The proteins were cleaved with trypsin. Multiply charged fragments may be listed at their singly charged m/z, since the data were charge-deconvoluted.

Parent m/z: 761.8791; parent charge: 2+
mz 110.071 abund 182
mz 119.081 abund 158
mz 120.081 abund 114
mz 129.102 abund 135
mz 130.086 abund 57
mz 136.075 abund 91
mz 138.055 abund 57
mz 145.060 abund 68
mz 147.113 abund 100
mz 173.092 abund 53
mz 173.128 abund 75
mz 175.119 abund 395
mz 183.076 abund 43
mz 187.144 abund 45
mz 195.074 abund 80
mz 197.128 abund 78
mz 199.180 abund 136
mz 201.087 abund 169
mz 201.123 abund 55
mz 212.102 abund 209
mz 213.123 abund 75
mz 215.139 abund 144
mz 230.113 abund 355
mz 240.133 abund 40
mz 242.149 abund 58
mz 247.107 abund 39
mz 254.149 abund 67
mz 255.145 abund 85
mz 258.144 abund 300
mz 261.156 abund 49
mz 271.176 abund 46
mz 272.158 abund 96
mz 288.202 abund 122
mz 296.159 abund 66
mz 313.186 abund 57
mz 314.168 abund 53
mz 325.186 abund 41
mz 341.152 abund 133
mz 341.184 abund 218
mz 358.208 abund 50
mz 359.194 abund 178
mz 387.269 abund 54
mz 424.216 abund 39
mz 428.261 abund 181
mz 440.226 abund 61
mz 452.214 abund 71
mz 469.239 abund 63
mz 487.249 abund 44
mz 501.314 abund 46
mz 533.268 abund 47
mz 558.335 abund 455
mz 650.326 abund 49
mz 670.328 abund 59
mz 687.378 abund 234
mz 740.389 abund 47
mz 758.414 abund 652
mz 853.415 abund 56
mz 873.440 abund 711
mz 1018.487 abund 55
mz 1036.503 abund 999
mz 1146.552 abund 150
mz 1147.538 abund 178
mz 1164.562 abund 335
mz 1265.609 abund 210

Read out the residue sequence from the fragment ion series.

The precursor at m/z 761.8791 with charge 2+ has a neutral mass of 1521.744 Da.

Beginning at water plus a proton (19.018), read the y ions from the C-terminus:
y1 175.119: +156.101 = R
y2 288.202: +113.083 = L/I
y3 387.269: +99.067 = V
y4 501.314: +114.045 = N
y5 558.335: +57.021 = G
y6 687.378: +129.043 = E
y7 758.414: +71.036 = A
y8 873.440: +115.026 = D
y9 1036.503: +163.063 = Y
y10 1164.562: +128.059 = Q
y11 1265.609: +101.047 = T
From the end of the y ladder to the whole peptide (MH+): 257.14 = a gap that fits E + K, or R + T (order open)

b series, reading in from the N-terminus, initial value a proton (1.007):
b2 145.060: +144.053 = a gap that fits G + S (order open)
b3 258.144: +113.084 = L/I
b4 359.194: +101.050 = T
b5 487.249: +128.055 = Q

Partial sequence: [144.053]LTQYDAEGNVLR. I and L are not distinguished.

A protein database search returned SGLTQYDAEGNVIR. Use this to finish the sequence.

- SG: calculated 144.053, observed 144.053
Total: 1521.742 Da calculated, 1521.744 Da from the precursor.

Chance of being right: 99%
Marked peaks: 136.075 is Y immonium | 145.060 is b2 | 173.092 is internal AE-CO | 175.119 is y1 | 183.076 is internal AE-H2O | 187.144 is internal LT-CO | 197.128 is internal LT-H2O | 201.087 is internal AE | 212.102 is internal TQ-H2O | 215.139 is internal LT | 230.113 is internal TQ | 240.133 is b3-H2O | 254.149 is internal GLT-H2O | 258.144 is b3 | 271.176 is y2-NH3 | 272.158 is internal GLT | 288.202 is y2 | 341.184 is b4-H2O | 359.194 is b4 | 387.269 is y3 | 469.239 is b5-H2O | 487.249 is b5 | 501.314 is y4 | 558.335 is y5 | 687.378 is y6 | 758.414 is y7 | 873.440 is y8 | 1018.487 is y9-H2O | 1036.503 is y9 | 1146.552 is y10-H2O | 1147.538 is y10-NH3 | 1164.562 is y10 | 1265.609 is y11